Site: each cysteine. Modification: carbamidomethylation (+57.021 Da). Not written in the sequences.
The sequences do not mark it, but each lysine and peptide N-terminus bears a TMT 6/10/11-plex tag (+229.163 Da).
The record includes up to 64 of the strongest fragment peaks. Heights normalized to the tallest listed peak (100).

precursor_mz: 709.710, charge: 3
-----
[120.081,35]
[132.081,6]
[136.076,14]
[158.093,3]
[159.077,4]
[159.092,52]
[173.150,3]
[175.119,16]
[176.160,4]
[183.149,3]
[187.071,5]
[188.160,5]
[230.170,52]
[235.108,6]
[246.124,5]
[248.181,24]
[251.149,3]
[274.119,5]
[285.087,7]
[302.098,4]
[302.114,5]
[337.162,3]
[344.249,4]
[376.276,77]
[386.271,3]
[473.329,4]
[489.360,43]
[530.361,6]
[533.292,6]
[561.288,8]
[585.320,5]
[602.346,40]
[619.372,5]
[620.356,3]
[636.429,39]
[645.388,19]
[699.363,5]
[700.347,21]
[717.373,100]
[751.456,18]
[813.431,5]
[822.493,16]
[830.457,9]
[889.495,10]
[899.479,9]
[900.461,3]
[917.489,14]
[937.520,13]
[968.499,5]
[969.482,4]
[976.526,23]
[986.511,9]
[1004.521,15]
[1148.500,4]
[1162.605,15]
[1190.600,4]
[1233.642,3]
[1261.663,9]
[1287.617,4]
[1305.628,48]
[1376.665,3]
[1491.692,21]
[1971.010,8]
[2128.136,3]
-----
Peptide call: RTDDISSWDADFLK
Confidence in the match: almost certain, 99%
Modifications: only the fixed ones
Elemental formula: C89[13C]8H149N21[15N]2O30
Calculated mass: 2126.1050 Da
Backbone bonds with an ion: 12 of 13
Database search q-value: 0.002
Measured neutral mass: 2126.108 Da
Stretches of unproven order: T2-D3
Annotation: 376.28 y1 +K | 489.36 y2 +L | 636.43 y3 +F | 751.46 y4 +D | 822.49 y5 +A | 937.52 y6 +D | 386.27 b1 +R | 602.35 b3 +TD | 717.37 b4 +D | 830.46 b5 +I | 917.49 b6 +S | 1004.52 b7 +S | 1190.60 b8 +W | 1305.63 b9 +D | 1376.67 b10 +A | 1491.69 b11 +D | 585.32 b3-NH3 | 699.36 b4-H2O | 700.35 b4-NH3 | 813.43 b5-NH3 | 899.48 b6-H2O | 900.46 b6-NH3 | 986.51 b7-H2O | 1287.62 b9-H2O | 889.50 a6 | 976.53 a7 | 1162.61 a8 | 159.08 internal DA-CO | 187.07 internal DA | 246.12 internal SW-CO | 274.12 internal SW | 302.10 internal DAD | 302.11 internal WD | 120.08 imm F | 159.09 imm W | 230.17 tag ion

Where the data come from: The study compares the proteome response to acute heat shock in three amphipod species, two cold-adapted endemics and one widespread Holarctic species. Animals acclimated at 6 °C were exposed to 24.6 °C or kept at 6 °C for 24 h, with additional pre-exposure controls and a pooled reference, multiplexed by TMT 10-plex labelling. Sample conditions: organism: Eulimnogammarus cyaneus; material: whole body; mixed conditions: heat shock (24.6 °C, 24 h), control 6 °C before and after exposition, pooled reference. Protease for the digest: trypsin. The measurements were made on Q Exactive. Fragment m/z values are singly charged equivalents where a charge could be assigned, and as recorded otherwise.